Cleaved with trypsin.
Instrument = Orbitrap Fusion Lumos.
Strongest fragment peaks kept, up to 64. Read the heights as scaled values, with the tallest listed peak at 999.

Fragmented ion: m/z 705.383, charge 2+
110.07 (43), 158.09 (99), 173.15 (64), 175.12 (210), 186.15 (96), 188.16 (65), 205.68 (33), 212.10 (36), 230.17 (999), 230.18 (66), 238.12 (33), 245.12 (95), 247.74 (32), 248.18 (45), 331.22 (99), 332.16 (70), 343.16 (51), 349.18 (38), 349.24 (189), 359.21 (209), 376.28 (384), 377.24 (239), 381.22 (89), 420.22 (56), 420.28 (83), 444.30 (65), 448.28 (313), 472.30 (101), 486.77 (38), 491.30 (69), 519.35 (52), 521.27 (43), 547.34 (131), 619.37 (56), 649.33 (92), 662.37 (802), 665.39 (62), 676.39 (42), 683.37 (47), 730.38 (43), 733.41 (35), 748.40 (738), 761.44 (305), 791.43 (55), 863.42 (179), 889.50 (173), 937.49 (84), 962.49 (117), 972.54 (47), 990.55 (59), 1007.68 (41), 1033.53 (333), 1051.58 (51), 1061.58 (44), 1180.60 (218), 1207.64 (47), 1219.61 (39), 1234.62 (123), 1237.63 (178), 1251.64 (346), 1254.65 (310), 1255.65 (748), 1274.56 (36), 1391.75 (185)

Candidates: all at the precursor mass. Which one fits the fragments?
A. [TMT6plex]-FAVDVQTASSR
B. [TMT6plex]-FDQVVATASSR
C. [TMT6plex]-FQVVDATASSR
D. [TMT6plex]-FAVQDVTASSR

Choice A ([TMT6plex]-FAVDVQTASSR).

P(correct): 99%
Matched peaks: 158.09 y1-NH3+; 175.12 y1+; 230.17 tag ion; 245.12 y2-NH3+; 332.16 y3-NH3+; 343.16 int. DVQ; 349.18 y3+; 349.24 a1+; 377.24 b1+; 420.22 y4+; 420.28 a2+; 448.28 b2+; 519.35 a3+; 521.27 y5+; 547.34 b3+; 649.33 y6+; 662.37 b4+; 730.38 y7-H2O+; 748.40 y7+; 761.44 b5+; 863.42 y8+; 889.50 b6+; 962.49 y9+; 972.54 b7-H2O+; 990.55 b7+; 1033.53 y10+; 1061.58 b8+